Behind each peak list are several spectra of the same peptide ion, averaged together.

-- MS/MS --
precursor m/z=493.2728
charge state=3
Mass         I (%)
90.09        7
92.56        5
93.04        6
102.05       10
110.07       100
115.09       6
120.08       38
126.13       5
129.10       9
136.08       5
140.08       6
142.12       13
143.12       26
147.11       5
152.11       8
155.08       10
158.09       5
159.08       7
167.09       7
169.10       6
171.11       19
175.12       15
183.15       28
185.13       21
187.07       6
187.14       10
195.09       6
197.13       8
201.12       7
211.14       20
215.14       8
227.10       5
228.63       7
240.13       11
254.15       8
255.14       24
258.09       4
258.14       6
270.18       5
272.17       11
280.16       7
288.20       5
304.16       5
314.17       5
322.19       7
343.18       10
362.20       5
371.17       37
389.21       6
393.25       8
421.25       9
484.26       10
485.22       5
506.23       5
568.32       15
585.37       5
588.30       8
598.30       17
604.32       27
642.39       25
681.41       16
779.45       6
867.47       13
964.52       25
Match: LTGLEPGELFVHR[Label:13C(6)15N(4)] (prob. 99%)
Mods: a heavy SILAC label on R13
Formula: C61[13C]6H106N14[15N]4O19
Calculated monoisotopic mass: 1476.7964 Da
Explained intensity: 36%
Taxon: Escherichia coli
Assigned peaks: Imm-H = 110.07, Imm-F = 120.08, y8 = 964.52, y1 = 185.13, y5 = 681.41, y4 = 568.32, y7 = 867.47, Imm-E = 102.05, a2 = 187.14, y3 = 421.25, b2-H2O = 197.13, b3-H2O = 254.15, b2 = 215.14, y2 = 322.19

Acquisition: Organism: Escherichia coli. Ion dissociation was performed by HCD.